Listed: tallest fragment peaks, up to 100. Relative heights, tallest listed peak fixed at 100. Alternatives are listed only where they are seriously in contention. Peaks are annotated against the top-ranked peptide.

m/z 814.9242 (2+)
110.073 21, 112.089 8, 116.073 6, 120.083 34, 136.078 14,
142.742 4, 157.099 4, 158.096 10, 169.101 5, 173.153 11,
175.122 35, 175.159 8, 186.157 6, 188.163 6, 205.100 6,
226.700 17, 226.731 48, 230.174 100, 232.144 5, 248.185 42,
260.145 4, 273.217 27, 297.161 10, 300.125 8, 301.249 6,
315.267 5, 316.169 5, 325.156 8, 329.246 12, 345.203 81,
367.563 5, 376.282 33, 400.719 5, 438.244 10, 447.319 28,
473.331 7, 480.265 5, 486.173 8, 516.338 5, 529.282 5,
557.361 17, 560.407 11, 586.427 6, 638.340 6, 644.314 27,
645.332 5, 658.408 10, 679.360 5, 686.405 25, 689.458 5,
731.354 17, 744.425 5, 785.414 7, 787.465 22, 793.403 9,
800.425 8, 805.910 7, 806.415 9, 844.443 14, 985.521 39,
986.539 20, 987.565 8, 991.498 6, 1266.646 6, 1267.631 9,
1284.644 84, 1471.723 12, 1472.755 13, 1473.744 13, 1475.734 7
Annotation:
230.174,whole tag
1284.644,y12
345.203,b1
985.521,y9
175.122,y1
120.083,imm F
644.314,b4
986.539,y9 M+1
731.354,b5
844.443,b6
158.096,y1-NH3
1267.631,y12-NH3
806.415,precursor-NH3++
112.089,imm R-NH3
300.125,int. PSD
805.910,precursor-H2O++
785.414,y7
638.340,y6
991.498,b7
1266.646,y12-H2O
480.265,y4
316.169,y3-NH3
529.282,b3
Peptide call: [TMT6plex]-DPSDSIFGTFGTR, 99%
Modifications: a TMT 6/10/11-plex tag on the N-terminus
Monoisotopic mass: 1627.8045 Da
Precursor mass error: +18.0 ppm
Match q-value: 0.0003

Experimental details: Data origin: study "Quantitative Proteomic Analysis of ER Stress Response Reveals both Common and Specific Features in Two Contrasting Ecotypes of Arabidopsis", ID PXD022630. The sample derives from Arabidopsis thaliana. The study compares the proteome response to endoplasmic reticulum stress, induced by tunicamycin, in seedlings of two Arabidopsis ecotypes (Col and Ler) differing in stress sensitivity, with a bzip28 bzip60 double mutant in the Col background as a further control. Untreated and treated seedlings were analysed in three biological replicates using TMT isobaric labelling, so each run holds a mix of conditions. Experimental condition: material: whole seedlings. The digestion used trypsin. Instrument: Q Exactive, HCD.